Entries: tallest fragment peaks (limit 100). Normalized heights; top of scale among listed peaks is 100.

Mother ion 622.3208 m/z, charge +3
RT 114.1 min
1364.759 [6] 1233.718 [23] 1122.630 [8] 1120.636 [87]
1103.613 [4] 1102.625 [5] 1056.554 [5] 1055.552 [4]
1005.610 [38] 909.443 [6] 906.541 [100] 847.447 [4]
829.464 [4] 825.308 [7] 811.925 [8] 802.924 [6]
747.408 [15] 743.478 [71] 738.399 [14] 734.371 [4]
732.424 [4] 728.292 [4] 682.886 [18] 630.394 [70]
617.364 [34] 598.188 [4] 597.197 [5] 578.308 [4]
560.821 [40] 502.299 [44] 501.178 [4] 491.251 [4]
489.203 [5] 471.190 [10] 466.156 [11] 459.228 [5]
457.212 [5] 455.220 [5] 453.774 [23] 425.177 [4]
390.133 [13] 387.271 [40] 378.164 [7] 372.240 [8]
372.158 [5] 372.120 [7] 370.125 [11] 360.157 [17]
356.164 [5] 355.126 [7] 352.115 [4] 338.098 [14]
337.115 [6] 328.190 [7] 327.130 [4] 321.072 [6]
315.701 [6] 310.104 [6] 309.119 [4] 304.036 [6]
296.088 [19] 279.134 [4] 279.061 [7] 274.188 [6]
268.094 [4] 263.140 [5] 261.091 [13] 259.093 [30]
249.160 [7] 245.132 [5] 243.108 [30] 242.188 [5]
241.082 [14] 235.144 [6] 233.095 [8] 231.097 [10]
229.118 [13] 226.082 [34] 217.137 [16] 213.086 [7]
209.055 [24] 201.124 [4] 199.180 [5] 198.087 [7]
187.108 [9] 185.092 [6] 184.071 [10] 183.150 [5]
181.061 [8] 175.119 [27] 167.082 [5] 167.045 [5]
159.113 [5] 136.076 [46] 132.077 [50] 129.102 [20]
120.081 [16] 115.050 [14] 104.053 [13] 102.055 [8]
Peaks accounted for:
y1: 175.12
y2: 274.19
y3: 387.27
y4: 502.30
y5: 630.39
y5++: 315.70
y6: 743.48
y6++: 372.24
y7: 906.54
y7++: 453.77
y8: 1005.61
y9: 1120.64
y9++: 560.82
y10: 1233.72
y10++: 617.36
y11: 1364.76
y11++: 682.89
y12++: 747.41
y13++: 811.93
b2: 243.11
y9-H2O: 1102.63
y9-NH3: 1103.61
y12-H2O++: 738.40
y13-H2O++: 802.92
b2-NH3: 226.08
b3-NH3: 355.13
b6-NH3: 728.29
int ID-CO: 201.12
int MI-CO: 217.14
int ID: 229.12
int EE-CO: 231.10
int EM-CO: 233.10
int VY-CO: 235.14
int EE-H2O: 241.08
int LK: 242.19
int MI: 245.13
int EE: 259.09
int EM: 261.09
int VY: 263.14
int MID: 360.16
int EEM-H2O: 372.12
int DVY: 378.16
int EEM: 390.13
int MIDV: 459.23
int EMID: 489.20
int IDVY: 491.25
E immonium: 102.06
M immonium: 104.05
Y immonium: 136.08
Match: NQEEMIDVYLKDIVR (prob. 99%)
Modified residues: none
Theoretical neutral mass: 1863.9400 Da
Error: +0.3 ppm
Intensity explained: 71%
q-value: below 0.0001

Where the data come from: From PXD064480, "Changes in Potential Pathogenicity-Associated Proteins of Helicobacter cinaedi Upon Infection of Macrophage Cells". The specimen is from Helicobacter cinaedi CCUG 18818 = ATCC BAA-847. The sample: strain: ATCC BAA-847. Digestion was done with trypsin. Instrument | Q Exactive HF.